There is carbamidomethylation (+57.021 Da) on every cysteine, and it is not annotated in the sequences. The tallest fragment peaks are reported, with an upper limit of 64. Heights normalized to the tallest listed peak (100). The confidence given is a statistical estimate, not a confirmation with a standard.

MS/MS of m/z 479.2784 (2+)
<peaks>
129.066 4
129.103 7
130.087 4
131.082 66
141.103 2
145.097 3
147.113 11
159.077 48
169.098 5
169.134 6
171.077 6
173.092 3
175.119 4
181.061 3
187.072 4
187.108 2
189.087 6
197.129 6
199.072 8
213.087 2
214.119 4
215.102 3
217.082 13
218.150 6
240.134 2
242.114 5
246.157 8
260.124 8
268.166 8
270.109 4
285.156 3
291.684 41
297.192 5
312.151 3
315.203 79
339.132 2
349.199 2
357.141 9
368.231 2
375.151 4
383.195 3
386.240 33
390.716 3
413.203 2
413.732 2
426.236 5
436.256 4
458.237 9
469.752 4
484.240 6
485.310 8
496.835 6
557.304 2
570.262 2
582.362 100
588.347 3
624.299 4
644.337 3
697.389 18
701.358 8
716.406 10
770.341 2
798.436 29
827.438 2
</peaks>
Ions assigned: 716.406 [y6], 175.119 [y1], 588.347 [y5], 827.438 [y7-NH3], 413.732 [y7-H2O 2+]
Putative peptide: IQQAIQTR, probability 0.30 / something unlisted, probability 0.70

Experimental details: The sample was taken from Moorella thermoacetica ATCC 39073. The proteins underwent trypsin digestion. The fragmentation method was HCD, and the measurements were made on Orbitrap Fusion Lumos.